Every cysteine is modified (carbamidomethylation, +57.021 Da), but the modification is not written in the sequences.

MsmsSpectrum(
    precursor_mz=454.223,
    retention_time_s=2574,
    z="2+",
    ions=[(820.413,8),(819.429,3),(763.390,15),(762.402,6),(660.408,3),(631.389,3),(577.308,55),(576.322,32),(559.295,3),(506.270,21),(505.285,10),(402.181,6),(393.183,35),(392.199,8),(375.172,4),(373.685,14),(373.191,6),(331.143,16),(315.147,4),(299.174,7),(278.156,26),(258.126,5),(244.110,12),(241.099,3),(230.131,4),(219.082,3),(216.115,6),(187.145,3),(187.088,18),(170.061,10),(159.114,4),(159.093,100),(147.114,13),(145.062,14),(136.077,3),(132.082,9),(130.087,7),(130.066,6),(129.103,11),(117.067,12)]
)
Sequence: SGWALN(+0.98)MK
ID confidence: confident, 98%
Modifications: deamidation on N6
Molecular formula: C40H62N10O12S
Calculated mass: 906.4269 Da
Measured neutral mass: 906.431 Da
Peak labels: 159.093 (imm W), 577.308 (y5), 393.183 (y3), 278.156 (y2), 506.270 (y4), 331.143 (b3), 763.390 (y6), 145.062 (b2), 373.685 (y6-17(2+)), 147.114 (y1), 244.110 (int. GW), 117.067 (a2), 129.103 (y1-18), 820.413 (y7), 130.087 (y1-17), 402.181 (b4), 216.115 (int. GW-28), 258.126 (int. WA), 375.172 (y3-18), 315.147 (int. GWA), 230.131 (int. WA-28)

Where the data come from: Sample organism: Homo sapiens. Protease for the digest: trypsin. The spectra were recorded with HCD fragmentation.